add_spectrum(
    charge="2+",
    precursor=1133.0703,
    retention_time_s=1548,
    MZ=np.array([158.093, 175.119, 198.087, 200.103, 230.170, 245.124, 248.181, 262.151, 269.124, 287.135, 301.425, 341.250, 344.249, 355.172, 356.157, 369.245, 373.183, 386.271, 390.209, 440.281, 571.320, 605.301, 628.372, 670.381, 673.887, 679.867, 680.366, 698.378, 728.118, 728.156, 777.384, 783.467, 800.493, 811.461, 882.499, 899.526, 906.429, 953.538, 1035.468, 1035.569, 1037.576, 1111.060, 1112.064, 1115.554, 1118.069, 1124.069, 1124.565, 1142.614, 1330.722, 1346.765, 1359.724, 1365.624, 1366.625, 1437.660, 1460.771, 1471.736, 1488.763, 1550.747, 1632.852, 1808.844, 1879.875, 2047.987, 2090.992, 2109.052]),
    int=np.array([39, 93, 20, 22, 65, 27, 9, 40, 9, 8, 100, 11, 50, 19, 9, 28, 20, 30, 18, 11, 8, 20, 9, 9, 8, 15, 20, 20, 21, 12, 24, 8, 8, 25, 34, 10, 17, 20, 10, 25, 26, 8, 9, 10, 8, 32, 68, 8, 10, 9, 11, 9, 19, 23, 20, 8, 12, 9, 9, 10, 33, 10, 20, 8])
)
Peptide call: unassigned

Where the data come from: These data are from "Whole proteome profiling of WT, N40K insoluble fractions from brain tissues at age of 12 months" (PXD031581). Derived from Mus musculus. Digestion protease: trypsin. Fragmentation: HCD; instrument: Q Exactive HF.